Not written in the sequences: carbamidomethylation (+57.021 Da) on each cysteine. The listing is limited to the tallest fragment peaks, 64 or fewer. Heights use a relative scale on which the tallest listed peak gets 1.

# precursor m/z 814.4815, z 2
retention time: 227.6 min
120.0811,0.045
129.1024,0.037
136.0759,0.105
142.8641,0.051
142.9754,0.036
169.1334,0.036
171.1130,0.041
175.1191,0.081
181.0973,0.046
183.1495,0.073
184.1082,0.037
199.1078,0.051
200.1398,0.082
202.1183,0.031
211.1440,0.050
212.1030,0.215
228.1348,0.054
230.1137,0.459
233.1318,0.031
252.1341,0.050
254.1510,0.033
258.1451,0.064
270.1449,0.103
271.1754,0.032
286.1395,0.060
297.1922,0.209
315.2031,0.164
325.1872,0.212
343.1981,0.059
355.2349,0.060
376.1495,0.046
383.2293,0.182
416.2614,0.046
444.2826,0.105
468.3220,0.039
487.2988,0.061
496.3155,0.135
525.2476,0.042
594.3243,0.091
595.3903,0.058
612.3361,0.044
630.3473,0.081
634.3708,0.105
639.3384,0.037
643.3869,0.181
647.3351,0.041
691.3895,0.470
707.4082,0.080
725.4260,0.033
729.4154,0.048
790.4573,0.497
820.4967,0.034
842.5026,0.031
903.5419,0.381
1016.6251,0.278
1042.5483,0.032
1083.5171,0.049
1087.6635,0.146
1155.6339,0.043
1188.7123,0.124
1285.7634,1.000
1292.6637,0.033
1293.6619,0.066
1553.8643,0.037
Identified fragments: immonium F (120.0811) | int. AV (171.1130) | y1+ (175.1191) | int. PT-H2O (181.0973) | int. LP-CO (183.1495) | int. PT (199.1078) | a3+ (202.1183) | int. LP (211.1440) | b3-H2O+ (212.1030) | b3+ (230.1137) | int. PTA-H2O (252.1341) | int. PTA (270.1449) | a4+ (315.2031) | b4-H2O+ (325.1872) | b4+ (343.1981) | int. LPTA (383.2293) | y4+ (416.2614) | y5+ (487.2988) | int. PTALI (496.3155) | b7-H2O+ (594.3243) | b7+ (612.3361) | y6+ (634.3708) | y13++ (643.3869) | y7+ (691.3895) | b8-H2O+ (707.4082) | b8+ (725.4260) | y8+ (790.4573) | b9-H2O+ (820.4967) | y9+ (903.5419) | y10+ (1016.6251) | y11+ (1087.6635) | y12+ (1188.7123) | y13+ (1285.7634)
What it could be:
1. AGTLPTALIVGFAAAVR (confidence 0.99)
Modified residues: none
Formula: C75H126N20O20
Error: +1.7 ppm
Explained intensity: 76%
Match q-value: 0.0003
Stretches of unproven order: A1-T3, A14-V16

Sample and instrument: Proteins were subjected to digestion with trypsin. Fragmentation was carried out by HCD, with Q Exactive as the instrument.